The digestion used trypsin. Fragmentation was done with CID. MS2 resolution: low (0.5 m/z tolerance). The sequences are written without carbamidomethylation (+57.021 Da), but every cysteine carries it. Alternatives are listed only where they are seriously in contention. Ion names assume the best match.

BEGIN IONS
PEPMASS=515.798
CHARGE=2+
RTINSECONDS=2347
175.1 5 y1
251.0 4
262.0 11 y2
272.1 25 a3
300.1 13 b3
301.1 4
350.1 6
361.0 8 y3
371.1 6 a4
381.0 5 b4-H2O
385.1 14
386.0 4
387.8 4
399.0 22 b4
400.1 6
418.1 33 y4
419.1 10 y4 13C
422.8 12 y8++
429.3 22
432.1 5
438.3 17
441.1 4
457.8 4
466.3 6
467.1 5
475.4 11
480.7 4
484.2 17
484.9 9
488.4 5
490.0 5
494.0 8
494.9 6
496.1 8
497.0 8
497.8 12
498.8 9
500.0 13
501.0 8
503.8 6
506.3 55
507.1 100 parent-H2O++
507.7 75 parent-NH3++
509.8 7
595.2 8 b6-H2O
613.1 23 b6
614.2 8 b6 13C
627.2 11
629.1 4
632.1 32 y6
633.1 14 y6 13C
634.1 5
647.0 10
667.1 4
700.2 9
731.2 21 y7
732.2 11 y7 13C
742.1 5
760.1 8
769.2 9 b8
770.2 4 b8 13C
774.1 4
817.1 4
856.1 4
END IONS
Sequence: ADIVLTGVSR [near certain]
Mods: none | Monoisotopic mass: 1029.5819 Da | Intensity explained: 56% | Neutral mass: 1029.581 Da